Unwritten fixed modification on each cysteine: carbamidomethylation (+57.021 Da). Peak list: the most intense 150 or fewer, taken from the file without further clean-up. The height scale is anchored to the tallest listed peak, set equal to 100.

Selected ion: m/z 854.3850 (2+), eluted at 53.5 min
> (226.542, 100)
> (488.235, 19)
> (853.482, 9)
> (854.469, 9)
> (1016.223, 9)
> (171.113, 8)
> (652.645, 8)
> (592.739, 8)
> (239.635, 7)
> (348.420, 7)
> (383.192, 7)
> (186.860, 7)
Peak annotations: 488.235 y4, 171.113 b2 +GL
Interpretation: GLDTIEDDM(ox)TLPDEK
ID confidence: 0.60
Precursor neutral mass: 1706.755 Da

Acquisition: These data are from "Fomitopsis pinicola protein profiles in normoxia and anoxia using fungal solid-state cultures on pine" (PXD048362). In terms of species, the sample is from Fomitopsis pinicola. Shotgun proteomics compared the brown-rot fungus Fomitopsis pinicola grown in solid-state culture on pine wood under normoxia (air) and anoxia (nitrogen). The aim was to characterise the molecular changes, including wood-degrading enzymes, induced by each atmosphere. Proteolysis: trypsin. Data were collected on Orbitrap Exploris 480.